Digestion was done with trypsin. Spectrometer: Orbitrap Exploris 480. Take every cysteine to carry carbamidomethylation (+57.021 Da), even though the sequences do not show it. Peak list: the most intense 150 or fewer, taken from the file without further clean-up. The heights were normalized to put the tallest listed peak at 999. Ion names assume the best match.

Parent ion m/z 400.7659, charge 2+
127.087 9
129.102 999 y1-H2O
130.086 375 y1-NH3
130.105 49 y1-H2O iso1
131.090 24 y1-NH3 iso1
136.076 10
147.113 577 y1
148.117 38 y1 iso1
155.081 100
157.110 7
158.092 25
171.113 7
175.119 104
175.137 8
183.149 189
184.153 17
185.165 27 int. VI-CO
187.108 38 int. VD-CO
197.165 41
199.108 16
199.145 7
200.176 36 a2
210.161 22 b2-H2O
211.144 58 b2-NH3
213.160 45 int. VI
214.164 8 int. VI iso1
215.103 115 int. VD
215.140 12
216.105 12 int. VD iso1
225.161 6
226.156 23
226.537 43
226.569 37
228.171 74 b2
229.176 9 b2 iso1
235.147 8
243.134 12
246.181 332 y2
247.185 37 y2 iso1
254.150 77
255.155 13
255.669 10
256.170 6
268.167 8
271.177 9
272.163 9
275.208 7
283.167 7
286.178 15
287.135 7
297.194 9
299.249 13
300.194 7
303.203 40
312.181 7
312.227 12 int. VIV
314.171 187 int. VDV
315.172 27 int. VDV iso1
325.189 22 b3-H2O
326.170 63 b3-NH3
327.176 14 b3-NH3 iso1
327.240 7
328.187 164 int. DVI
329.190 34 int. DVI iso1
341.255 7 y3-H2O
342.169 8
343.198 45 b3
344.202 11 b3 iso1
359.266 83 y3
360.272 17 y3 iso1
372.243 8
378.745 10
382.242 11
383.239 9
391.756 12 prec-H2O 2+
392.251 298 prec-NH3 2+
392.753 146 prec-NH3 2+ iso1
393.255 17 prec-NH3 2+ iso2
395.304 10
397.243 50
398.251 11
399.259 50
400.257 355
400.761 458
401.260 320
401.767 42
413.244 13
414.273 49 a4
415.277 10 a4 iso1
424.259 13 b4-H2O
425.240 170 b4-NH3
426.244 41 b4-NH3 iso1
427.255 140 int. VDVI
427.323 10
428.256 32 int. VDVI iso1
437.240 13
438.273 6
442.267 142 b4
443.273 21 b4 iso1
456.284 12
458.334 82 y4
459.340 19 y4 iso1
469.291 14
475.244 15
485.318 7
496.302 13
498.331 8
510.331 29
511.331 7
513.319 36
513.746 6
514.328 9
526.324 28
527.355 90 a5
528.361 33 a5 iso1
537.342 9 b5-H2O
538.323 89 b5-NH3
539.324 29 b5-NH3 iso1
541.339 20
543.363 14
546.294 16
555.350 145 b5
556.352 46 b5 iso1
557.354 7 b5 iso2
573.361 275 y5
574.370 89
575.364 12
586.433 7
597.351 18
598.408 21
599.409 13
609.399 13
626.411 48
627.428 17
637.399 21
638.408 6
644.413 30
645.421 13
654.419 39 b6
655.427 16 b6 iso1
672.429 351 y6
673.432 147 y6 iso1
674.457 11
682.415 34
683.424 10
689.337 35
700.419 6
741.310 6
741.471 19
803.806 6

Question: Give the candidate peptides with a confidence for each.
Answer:
- KVDVIVK [0.99]